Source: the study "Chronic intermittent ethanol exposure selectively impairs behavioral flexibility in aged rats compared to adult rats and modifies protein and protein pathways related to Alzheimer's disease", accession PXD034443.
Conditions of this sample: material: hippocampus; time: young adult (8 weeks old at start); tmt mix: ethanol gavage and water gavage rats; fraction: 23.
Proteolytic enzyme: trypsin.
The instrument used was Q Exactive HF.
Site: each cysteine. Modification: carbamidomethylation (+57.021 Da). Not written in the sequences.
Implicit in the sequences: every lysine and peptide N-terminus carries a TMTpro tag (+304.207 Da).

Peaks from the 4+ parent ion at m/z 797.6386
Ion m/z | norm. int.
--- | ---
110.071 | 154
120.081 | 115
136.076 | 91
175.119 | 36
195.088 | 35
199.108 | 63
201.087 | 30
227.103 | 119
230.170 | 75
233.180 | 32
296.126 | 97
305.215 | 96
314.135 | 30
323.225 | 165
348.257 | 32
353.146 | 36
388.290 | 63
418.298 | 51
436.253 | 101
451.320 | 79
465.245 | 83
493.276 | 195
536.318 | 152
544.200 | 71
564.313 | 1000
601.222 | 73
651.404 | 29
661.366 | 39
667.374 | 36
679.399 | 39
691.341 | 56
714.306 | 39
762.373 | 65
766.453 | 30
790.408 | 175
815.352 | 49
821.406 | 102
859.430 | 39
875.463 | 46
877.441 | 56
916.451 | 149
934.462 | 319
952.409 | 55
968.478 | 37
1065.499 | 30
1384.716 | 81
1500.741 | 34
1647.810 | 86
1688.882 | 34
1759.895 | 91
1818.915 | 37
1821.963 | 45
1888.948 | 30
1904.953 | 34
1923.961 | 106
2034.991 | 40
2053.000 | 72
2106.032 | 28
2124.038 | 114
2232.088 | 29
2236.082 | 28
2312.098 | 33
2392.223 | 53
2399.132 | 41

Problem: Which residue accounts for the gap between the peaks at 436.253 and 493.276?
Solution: A gap of 57.023 fits glycine (G), residue mass 57.021.

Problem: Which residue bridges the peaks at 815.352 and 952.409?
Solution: A residue mass of 137.059, that of histidine (H), matches the observed gap of 137.057.

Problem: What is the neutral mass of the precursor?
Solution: The value is 3186.525 Da, the product of (m/z − 1.00728) and 4.

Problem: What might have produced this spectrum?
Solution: MGAPESGMAEYLFDKHTLGHGDES
P(correct): 0.99

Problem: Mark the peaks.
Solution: 564.313: b(3), 934.462: b(7), 493.276: b(2), 790.408: b(5), 110.071: immonium H, 536.318: a(3), 916.451: b(7)-H2O, 227.103: int PE, 120.081: immonium F, 436.253: b(1), 296.126: int PES-H2O, 305.215: tag ion, 136.076: immonium Y, 1759.895: y(13), 1384.716: y(10), 601.222: y(6), 544.200: y(5), 199.108: int PE-CO, 877.441: b(6), 952.409: y(9), 815.352: y(8), 714.306: y(7), 859.430: b(6)-H2O, 661.366: b(4), 195.088: int GH, 1904.953: y(14)-H2O, 1065.499: b(8), 314.135: int PES, 201.087: int AE, 2236.082: y(17)-H2O

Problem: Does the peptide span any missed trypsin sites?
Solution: 1 missed, following K15.

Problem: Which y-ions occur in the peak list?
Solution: y5, y6, y7, y8, y9, y10 and y13.

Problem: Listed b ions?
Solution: b1, b2, b3, b4, b5, b6, b7 and b8.

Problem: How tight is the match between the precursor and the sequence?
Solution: We calculate m/z 797.6385, so the error is +0.2 ppm.